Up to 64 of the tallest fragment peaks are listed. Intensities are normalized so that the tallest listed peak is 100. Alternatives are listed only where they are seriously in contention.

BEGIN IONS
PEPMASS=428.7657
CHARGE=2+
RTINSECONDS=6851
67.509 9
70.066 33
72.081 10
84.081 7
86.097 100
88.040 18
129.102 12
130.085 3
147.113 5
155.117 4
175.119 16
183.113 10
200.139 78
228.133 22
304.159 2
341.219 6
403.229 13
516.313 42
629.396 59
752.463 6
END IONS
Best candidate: NLLLVER
Match confidence: 90%
Also possible: QVILIDR 5%
Elemental formula: C38H69N11O11
Precursor error: -1.1 ppm
Bonds covered: 5 of 6
Source protein: Histidine kinase (PP_4910, Q88DB7)
Position in protein: 430-436
Peak labels for the first candidate: {"86.097": "L/I immonium", "200.139": "a2+", "629.396": "y5+", "516.313": "y4+", "228.133": "b2+", "175.119": "y1+", "403.229": "y3+", "72.081": "V immonium", "341.219": "b3+", "304.159": "y2+"}

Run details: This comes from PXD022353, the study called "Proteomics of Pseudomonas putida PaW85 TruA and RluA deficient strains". Sample organism: Pseudomonas putida KT2440. Experimental condition: strain: PaW85 (KT2440 isogenic); material: whole cells; genotype: rluA deletion; medium: M9 glucose + casamino acids; time: mid-log phase. Digestion enzyme: trypsin. Instrument used: LTQ Orbitrap XL.